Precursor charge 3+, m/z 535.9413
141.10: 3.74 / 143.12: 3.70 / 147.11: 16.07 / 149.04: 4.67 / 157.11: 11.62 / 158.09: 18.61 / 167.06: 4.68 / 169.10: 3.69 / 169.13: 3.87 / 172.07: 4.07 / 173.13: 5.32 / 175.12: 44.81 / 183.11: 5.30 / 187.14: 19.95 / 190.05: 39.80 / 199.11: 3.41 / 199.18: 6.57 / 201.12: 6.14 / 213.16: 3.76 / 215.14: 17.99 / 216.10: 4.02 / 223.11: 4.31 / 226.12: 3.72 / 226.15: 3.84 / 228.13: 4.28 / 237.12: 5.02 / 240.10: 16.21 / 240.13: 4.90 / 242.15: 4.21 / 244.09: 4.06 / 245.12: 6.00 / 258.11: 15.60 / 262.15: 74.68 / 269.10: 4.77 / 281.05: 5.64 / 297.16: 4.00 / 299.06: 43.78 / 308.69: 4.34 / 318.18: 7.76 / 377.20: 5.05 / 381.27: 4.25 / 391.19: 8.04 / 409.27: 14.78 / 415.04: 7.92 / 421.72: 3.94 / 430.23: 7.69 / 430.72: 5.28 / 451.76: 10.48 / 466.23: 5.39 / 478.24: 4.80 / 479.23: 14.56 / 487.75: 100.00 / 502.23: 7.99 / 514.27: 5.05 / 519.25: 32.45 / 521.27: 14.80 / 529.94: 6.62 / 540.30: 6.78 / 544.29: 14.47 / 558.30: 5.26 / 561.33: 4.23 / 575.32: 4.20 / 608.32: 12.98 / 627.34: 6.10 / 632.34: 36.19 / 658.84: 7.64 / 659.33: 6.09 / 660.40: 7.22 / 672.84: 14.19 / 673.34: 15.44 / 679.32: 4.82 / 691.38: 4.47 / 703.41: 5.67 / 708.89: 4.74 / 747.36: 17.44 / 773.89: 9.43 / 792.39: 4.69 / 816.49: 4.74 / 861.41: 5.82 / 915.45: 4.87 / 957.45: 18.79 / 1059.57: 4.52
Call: RRLMSTNDLQESR
Certainty: near certain
Mods: none; Molecular formula: C63H112N24O23S; Precursor error: -2.0 ppm; Bonds covered: 8 of 12; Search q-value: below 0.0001; Organism: Equus caballus
Fragment annotation: {"175.12": "y1", "262.15": "y2", "391.19": "y3", "519.25": "y4", "632.34": "y5", "747.36": "y6", "861.41": "y7", "157.11": "b2(2+)", "430.23": "b7(2+)", "487.75": "b8(2+)", "544.29": "b9(2+)", "608.32": "b10(2+)", "672.84": "b11(2+)", "158.09": "y1-NH3", "245.12": "y2-NH3", "502.23": "y4-NH3", "409.27": "b3-NH3", "540.30": "b4-NH3", "627.34": "b5-NH3", "421.72": "b7-NH3(2+)", "957.45": "b8-NH3", "479.23": "b8-NH3(2+)", "529.94": "parent-H2O(3+)", "216.10": "internal TN", "240.10": "internal QE-H2O", "242.15": "internal LQ", "258.11": "internal QE", "673.34": "b11(2+) M+1"}

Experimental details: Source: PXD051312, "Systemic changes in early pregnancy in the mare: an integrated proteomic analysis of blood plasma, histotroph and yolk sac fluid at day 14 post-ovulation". The origin of the sample is Equus caballus. Proteolytic enzyme: trypsin. The spectra were recorded with HCD fragmentation.